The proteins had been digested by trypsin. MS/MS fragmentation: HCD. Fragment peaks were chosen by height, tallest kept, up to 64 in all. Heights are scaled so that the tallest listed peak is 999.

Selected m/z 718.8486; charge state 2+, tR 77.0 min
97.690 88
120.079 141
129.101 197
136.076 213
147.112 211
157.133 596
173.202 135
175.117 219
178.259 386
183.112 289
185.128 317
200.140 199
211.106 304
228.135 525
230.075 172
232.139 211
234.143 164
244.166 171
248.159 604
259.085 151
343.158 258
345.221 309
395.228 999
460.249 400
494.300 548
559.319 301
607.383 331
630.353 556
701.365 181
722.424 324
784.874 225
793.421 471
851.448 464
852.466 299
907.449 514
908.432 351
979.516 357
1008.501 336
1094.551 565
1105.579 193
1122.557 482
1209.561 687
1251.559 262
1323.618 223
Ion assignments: y1 (147.112); y2 (248.159); y3 (395.228); y4 (494.300); y5 (607.383); y7 (851.448); y8 (979.516); y9 (1094.551); y10 (1209.561); y11 (1323.618); b2 (228.135); b3 (343.158); y1-18 (129.101); b2-17 (211.106); a2 (200.140); internal-ND (230.075); immonium F (120.079)
Top hit: LNDDQEDIVFTK, very high
PTMs: none | Formula: C62H97N15O24 | Bonds covered: 10 of 11 | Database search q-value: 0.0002 | Observed mass: 1435.683 Da | Residues whose order the peaks leave open: E6-D7